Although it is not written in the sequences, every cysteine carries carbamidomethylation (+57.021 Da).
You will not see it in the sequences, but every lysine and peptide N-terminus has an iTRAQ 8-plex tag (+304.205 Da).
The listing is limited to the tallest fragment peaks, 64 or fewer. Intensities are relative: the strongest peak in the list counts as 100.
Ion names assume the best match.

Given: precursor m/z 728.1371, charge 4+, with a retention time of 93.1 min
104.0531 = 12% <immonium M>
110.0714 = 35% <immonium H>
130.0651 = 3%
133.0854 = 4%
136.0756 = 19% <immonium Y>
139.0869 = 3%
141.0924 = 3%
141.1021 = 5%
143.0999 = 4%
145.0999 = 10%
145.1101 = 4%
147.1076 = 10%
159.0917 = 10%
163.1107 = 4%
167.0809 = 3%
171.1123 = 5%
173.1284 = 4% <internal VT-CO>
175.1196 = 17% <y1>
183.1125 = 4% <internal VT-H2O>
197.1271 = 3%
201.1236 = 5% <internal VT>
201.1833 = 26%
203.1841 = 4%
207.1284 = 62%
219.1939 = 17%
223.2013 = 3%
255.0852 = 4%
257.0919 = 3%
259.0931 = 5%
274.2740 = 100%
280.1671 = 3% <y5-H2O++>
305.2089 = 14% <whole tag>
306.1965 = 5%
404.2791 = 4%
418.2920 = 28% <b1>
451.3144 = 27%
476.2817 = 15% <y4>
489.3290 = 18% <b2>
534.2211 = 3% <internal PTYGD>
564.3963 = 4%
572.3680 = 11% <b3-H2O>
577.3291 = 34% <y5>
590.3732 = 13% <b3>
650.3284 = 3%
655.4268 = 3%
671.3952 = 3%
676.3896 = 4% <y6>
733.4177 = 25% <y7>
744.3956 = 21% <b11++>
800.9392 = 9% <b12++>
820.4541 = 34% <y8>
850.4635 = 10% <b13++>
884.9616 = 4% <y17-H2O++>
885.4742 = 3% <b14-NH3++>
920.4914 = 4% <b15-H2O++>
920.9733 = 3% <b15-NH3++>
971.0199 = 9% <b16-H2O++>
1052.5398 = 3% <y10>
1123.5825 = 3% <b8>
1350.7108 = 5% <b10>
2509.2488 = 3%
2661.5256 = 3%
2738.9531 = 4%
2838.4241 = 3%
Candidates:
- LATPTYGDLNHLVSATMSGVTTSLR: confident
Modified residues: only the fixed ones
Calculated monoisotopic mass: 2908.5271 Da
Matched intensity: 51%
Cleavages seen: 15 of 24
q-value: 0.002
From protein: Tubulin beta-3 chain (TUBB3, Q13509)
Stretches of unproven order: P4-D8, L9-N10, S14-A15, T16-M17, T22-L24

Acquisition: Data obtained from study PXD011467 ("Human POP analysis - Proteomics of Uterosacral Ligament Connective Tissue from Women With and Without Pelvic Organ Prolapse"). The sample analysed here came from Homo sapiens. Peptides were produced with trypsin as the protease. Spectra were acquired on Q Exactive.